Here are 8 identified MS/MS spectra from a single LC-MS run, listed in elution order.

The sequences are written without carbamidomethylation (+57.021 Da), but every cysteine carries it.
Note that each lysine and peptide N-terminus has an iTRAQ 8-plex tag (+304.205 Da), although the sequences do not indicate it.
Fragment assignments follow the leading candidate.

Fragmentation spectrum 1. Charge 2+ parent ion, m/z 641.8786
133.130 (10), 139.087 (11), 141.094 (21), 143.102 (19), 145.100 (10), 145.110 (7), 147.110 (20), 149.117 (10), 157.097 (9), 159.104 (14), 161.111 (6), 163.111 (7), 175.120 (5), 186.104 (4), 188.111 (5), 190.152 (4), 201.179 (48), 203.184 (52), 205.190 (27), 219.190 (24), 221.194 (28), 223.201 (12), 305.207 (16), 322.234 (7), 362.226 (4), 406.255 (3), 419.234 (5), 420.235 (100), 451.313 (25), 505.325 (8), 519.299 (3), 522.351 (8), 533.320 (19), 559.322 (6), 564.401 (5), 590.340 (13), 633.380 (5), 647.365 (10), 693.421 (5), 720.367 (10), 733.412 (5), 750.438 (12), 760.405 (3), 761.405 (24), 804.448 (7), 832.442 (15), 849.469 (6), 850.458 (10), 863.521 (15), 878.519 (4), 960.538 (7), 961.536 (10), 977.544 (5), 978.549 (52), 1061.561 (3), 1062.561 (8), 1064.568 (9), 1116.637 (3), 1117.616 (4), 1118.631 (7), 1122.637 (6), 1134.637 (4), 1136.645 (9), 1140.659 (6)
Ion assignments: 451.31 y1, 522.35 y2, 693.42 y4, 750.44 y5, 863.52 y6, 420.24 b1, 533.32 b2, 590.34 b3, 647.37 b4, 761.41 b5, 832.44 b6, 733.41 y5-NH3, 505.33 a2, 804.45 a6
First choice: DLGGNAK (99%)
Mods: only the fixed ones
Precursor error: -5.9 ppm
Precursor neutral mass: 1281.743 Da

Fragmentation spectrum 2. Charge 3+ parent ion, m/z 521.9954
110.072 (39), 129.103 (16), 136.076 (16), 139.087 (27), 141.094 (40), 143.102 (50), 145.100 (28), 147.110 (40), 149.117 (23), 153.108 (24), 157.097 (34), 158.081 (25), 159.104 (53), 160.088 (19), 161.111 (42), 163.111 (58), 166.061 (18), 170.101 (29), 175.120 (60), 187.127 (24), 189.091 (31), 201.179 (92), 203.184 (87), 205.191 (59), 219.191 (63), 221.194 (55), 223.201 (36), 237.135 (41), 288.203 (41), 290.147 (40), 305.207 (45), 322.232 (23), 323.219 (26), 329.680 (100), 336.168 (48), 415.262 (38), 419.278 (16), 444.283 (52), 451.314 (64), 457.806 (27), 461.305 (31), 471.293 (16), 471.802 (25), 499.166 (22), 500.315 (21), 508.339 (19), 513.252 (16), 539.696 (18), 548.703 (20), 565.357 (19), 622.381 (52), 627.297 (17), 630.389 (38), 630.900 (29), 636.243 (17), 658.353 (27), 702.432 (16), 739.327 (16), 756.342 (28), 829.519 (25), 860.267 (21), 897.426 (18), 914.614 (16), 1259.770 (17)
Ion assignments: 451.31 y1, 508.34 y2, 565.36 y3, 622.38 y4, 461.31 b1, 829.52 b5, 415.26 b5^2, 471.80 b6^2, 500.32 b7^2
First choice: RPITGLGGGK (90%)
Mods: only the fixed ones
Precursor error: -4.7 ppm
Precursor neutral mass: 1562.964 Da

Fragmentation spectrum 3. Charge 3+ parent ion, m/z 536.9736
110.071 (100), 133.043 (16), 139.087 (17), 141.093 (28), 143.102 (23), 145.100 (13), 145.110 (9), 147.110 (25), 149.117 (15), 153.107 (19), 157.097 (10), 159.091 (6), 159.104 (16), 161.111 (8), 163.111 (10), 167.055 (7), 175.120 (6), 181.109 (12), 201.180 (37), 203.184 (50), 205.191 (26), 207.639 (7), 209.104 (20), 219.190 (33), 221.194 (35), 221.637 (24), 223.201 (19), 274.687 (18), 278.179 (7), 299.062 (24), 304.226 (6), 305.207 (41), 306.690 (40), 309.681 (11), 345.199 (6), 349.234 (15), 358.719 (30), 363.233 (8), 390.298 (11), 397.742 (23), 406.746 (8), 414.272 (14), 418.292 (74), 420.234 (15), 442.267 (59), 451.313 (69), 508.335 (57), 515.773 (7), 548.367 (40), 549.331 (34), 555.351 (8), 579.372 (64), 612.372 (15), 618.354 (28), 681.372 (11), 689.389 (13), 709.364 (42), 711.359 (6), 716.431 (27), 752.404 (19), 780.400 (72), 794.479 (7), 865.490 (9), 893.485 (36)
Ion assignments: 451.31 y1, 508.34 y2, 579.37 y3, 716.43 y4, 358.72 y4^2, 418.29 b1, 549.33 b2, 709.36 b3, 780.40 b4, 893.49 b5, 515.77 b6^2, 406.75 y5-NH3^2, 442.27 y6-NH3^2, 390.30 a1, 681.37 a3, 752.40 a4, 865.49 a5, 181.11 int HA-CO, 209.10 int HA, 110.07 imm H, 133.04 imm C(cam)
First choice: IMCAIHAGK (99%)
Mods: only the fixed ones
Precursor error: -6.9 ppm
Precursor neutral mass: 1607.899 Da

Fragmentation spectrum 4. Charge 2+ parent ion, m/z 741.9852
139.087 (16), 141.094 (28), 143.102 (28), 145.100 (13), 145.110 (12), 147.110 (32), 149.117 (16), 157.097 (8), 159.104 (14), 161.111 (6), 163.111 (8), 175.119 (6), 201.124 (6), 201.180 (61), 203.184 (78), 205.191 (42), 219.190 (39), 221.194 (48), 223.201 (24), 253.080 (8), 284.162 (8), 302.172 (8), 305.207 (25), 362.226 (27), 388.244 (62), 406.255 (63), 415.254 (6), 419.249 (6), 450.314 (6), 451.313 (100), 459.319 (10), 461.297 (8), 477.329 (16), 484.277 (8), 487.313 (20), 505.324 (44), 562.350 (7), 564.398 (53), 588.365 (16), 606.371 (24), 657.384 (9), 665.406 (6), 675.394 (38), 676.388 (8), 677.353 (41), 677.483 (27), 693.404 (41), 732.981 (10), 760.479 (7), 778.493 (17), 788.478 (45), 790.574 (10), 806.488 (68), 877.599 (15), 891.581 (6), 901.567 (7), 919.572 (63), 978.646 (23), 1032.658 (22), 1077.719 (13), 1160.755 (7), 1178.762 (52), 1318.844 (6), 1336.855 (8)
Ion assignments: 451.31 y1, 564.40 y2, 677.48 y3, 790.57 y4, 877.60 y5, 978.65 y6, 1077.72 y7, 406.26 b1, 505.32 b2, 606.37 b3, 693.40 b4, 806.49 b5, 919.57 b6, 1032.66 b7, 487.31 b2-H2O, 588.37 b3-H2O, 675.39 b4-H2O, 788.48 b5-H2O, 901.57 b6-H2O, 477.33 a2, 665.41 a4, 778.49 a5, 891.58 a6, 732.98 prec-H2O^2, 201.12 int VT, 302.17 int TSL, 415.25 int TSLI
First choice: TVTSLIIK (99%)
Mods: only the fixed ones
Precursor error: -5.7 ppm
Precursor neutral mass: 1481.956 Da

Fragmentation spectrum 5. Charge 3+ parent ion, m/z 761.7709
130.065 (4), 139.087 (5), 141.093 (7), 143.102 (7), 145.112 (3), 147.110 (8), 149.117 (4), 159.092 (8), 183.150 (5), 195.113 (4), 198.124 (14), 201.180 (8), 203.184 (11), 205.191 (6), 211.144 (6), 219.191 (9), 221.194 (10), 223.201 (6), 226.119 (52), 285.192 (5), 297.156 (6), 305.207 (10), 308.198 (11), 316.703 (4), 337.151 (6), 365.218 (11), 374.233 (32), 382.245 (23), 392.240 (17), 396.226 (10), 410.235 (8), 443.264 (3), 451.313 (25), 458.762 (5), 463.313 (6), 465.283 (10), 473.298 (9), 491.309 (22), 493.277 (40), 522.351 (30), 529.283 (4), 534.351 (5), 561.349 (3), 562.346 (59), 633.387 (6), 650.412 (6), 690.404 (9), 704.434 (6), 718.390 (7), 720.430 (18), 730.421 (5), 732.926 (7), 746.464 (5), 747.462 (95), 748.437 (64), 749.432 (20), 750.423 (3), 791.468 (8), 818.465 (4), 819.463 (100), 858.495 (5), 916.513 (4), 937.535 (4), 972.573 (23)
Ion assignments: 451.31 y1, 522.35 y2, 650.41 y3, 747.46 y4, 374.23 y4^2, 972.57 y6, 732.93 y11^2, 392.24 b1, 491.31 b2, 562.35 b3, 819.46 b5, 916.51 b6, 633.39 y3-NH3, 858.50 y5-NH3, 473.30 b2-H2O, 730.42 b4-H2O, 463.31 a2, 534.35 a3, 791.47 a5, 183.15 int PL-CO, 195.11 int PP, 198.12 int QP-CO, 211.14 int PL, 226.12 int QP, 297.16 int PQA, 365.22 int PPLG, 159.09 imm W
First choice: SVAWAPPLGQPQPQAK (99%)
Mods: only the fixed ones
Precursor error: -3.8 ppm
Precursor neutral mass: 2282.291 Da

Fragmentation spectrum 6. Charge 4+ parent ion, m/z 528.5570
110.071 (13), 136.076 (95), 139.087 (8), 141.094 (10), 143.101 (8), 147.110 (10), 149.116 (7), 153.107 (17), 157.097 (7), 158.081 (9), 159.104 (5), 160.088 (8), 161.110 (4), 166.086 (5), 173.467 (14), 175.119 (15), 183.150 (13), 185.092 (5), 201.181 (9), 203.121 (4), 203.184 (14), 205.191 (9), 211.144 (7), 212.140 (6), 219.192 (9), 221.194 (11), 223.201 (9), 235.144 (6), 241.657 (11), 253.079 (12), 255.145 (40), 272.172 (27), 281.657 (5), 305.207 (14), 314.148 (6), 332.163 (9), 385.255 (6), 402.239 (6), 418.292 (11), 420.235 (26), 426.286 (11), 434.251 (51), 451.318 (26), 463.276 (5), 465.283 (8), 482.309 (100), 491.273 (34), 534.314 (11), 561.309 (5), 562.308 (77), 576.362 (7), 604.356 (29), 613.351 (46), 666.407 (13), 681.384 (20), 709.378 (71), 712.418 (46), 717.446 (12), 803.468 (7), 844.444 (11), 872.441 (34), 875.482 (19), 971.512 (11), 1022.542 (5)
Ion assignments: 451.32 y1, 666.41 y3, 803.47 y4, 402.24 y4^2, 420.24 b1, 491.27 b2, 604.36 b3, 717.45 b4, 463.28 a2, 576.36 a3, 110.07 imm H
First choice: DAILFPSFIHSQK (95%); alternatively DALLFPSFIHSQK (5%)
Leucine and isoleucine cannot be told apart here.
Mods: only the fixed ones
Precursor error: -2.2 ppm
Precursor neutral mass: 2110.199 Da

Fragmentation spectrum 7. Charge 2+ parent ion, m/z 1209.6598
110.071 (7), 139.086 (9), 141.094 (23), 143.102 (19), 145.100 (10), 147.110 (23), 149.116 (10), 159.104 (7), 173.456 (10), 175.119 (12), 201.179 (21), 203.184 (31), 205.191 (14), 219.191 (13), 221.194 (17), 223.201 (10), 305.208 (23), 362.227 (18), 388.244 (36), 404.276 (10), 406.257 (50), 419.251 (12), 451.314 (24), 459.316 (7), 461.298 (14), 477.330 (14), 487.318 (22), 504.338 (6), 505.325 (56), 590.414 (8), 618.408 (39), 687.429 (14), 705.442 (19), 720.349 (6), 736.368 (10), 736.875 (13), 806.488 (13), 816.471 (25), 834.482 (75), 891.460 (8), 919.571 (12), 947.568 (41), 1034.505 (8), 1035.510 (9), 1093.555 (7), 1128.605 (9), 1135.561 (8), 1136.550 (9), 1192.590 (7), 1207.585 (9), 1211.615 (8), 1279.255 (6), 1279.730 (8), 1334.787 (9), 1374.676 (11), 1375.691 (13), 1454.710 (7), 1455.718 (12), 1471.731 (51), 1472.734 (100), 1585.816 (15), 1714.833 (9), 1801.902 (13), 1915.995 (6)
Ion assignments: 175.12 y1, 720.35 y6, 1034.51 y10, 1135.56 y11, 1374.68 y14, 1471.73 y15, 736.37 y15^2, 406.26 b1, 505.33 b2, 618.41 b3, 705.44 b4, 834.48 b5, 947.57 b6, 1454.71 y15-NH3, 487.32 b2-H2O, 687.43 b4-H2O, 816.47 b5-H2O, 477.33 a2, 590.41 a3, 806.49 a5, 919.57 a6, 736.88 y15^2+i, 1035.51 y10+i, 1375.69 y14+i, 1455.72 y15-NH3+i
First choice: TVLSELPPAATGSGLATNVCR (90%)
Mods: only the fixed ones
Precursor error: +6.6 ppm
Precursor neutral mass: 2417.305 Da

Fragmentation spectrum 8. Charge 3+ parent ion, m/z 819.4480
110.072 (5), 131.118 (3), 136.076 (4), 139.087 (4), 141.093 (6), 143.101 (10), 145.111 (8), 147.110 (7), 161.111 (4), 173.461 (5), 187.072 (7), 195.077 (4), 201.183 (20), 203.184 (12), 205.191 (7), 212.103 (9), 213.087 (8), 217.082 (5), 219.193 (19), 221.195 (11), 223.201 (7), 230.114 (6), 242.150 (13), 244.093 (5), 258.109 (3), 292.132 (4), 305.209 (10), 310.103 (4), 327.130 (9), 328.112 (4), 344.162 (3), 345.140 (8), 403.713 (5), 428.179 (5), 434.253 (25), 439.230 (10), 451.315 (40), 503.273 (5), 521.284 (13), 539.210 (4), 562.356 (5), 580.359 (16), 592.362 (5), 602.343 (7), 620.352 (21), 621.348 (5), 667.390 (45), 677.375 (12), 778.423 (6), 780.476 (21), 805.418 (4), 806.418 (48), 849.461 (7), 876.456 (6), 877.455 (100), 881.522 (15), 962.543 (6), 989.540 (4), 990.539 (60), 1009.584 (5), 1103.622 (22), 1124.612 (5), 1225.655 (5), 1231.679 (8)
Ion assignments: 451.32 y1, 580.36 y2, 667.39 y3, 780.48 y4, 881.52 y5, 1009.58 y6, 1124.61 y7, 1225.66 y8, 434.25 b1, 521.28 b2, 620.35 b3, 677.38 b4, 806.42 b5, 877.46 b6, 990.54 b7, 1103.62 b8, 1231.68 b9, 503.27 b2-H2O, 602.34 b3-H2O, 592.36 a3, 778.42 a5, 849.46 a6, 962.54 a7, 187.07 int GE, 212.10 int QT-H2O, 217.08 int TD, 230.11 int QT, 242.15 int LQ, 244.09 int DQ, 258.11 int GEA, 327.13 int QTD-H2O, 345.14 int QTD
First choice: ESVGEAILQTDQTLSEK (99%)
Mods: only the fixed ones
Precursor error: -1.9 ppm
Protein's organism: Sus scrofa
Precursor neutral mass: 2455.322 Da

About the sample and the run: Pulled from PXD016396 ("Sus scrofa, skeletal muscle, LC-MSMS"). The biological source of the sample is Sus scrofa domesticus. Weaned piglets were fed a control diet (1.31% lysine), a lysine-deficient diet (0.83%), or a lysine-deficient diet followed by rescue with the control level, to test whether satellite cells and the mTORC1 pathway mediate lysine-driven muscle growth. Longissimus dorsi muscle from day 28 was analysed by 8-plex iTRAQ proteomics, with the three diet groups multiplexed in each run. Sample details: run type: fraction series; strain: Duroc x Landrace x Large White crossbred; material: longissimus dorsi skeletal muscle; multiplexed diets: control (1.31% lysine), lysine deficiency (0.83% lysine), lysine rescue, pooled reference; fraction: 8. The proteins were cleaved with trypsin. Instrument used: Orbitrap Fusion. Fragmentation used: HCD.